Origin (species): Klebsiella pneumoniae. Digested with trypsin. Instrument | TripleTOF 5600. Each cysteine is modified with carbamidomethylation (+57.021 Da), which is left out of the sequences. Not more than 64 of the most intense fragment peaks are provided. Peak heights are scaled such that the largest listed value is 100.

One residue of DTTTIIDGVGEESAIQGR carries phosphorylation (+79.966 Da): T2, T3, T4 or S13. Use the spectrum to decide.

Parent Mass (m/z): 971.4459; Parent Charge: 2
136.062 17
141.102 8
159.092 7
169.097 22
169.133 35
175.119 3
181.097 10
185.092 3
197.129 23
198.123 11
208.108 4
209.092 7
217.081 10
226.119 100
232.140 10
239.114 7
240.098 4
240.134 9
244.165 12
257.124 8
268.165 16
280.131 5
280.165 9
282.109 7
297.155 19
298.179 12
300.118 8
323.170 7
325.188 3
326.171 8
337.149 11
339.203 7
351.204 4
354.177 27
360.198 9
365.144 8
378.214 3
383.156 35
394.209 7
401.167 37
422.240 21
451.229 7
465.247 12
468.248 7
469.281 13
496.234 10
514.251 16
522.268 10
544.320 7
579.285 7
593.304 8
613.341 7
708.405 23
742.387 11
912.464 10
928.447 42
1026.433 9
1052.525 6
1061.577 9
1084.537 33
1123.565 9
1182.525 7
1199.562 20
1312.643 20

The modification is on S13: DTTTIIDGVGEES[Phospho]AIQGR. y9 at 1026.433 and y11 at 1182.525: consistent with S13, not with T4. When tested against y9 at 1026.433 and y11 at 1182.525, the placement at S13 holds and the placement at T3 does not. S13 accounts for b2 at 217.081, y9 at 1026.433 and y11 at 1182.525, which T2 cannot do.

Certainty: 99%
Matched peaks: y1 (175.12); y2 (232.14); y3 (360.20); y5 (544.32); y9 (1026.43); y11 (1182.53); b2 (217.08); y6-98 (613.34); y7-98 (742.39); y9-98 (928.45); y11-98 (1084.54); y12-98 (1199.56); y13-98 (1312.64); b3-18 (300.12); b4-18 (401.17); b5-18 (514.25)